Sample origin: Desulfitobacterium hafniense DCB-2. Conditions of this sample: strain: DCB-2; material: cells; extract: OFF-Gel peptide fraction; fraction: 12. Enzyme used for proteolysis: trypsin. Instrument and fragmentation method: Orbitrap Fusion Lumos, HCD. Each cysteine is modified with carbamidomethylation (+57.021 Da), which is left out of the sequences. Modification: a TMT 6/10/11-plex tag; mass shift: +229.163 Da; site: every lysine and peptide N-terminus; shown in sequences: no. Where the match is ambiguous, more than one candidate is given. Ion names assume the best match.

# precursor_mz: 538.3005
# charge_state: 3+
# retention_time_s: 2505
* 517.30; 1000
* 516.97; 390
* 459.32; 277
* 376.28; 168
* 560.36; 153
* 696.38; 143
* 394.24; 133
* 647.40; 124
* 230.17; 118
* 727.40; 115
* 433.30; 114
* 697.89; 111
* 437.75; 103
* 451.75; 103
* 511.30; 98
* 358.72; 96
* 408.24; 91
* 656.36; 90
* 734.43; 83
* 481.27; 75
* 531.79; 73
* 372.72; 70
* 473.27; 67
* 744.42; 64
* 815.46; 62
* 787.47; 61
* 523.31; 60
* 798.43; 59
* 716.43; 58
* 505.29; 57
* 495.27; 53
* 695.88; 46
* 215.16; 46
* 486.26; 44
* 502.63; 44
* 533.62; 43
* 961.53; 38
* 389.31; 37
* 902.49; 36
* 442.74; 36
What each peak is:
mz,ion
376.28,y1
523.31,y2
798.43,y5
744.42,b5
372.72,b5++
815.46,b6
408.24,b6++
902.49,b7
451.75,b7++
495.27,b8++
459.32,y2-CH4SO
560.36,y3-CH4SO
647.40,y4-CH4SO
734.43,y5-CH4SO
656.36,b4-NH3
727.40,b5-NH3
442.74,b7-H2O++
486.26,b8-H2O++
716.43,a5
787.47,a6
516.97,precursor-CH4SO+++
230.17,tag ion
Ranking:
1. RETGAASSTM[+15.9949]K (0.99)
Mods: oxidation on M10
Chemical formula: C60[13C]8H119N17[15N]2O23S
Monoisotopic mass: 1611.8656 Da
Error: +8.7 ppm
Bond coverage: 6 of 10
Source protein: Uncharacterized protein (Dhaf_2990, B8FYU0)
Location: 36-46
Taxon: Desulfitobacterium hafniense
Observed mass: 1611.880 Da
Termini: one end was not made by the enzyme